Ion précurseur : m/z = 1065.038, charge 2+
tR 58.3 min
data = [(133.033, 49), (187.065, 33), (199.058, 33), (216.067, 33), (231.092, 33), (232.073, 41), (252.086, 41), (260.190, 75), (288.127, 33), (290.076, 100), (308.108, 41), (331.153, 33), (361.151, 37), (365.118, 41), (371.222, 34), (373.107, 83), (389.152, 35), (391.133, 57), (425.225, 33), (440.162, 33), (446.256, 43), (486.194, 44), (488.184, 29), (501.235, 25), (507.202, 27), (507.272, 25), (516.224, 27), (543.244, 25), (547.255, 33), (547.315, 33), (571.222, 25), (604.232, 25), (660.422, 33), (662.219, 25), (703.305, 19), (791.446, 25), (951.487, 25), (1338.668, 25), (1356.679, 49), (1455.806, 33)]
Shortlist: {"VAC(+57.02)ETLVSNGFC(+57.02)MITGELK": "probable, 90%"}
Mods: carbamidomethylation on C3 and carbamidomethylation on C12
Backbone bonds with an ion: 8 of 18
Protein match: S-adenosylmethionine synthase (metK, P56460)
Taxon: Helicobacter pylori
Fragment assignments:
260.190  y2
288.127  int TGE
331.153  b3
371.222  y3-H2O
391.133  int C(+57.02)ET
446.256  y4
543.244  b5-H2O
547.315  y5
660.422  y6
791.446  y7
951.487  y8
1338.668  y12-H2O
1356.679  y12

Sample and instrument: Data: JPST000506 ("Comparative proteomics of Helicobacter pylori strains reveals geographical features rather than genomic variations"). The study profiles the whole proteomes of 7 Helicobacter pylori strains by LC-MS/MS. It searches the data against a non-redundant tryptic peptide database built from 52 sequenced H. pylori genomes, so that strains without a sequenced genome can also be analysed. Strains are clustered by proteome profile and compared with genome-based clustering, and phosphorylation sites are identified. The sample: organism: Helicobacter pylori. The protease used was trypsin.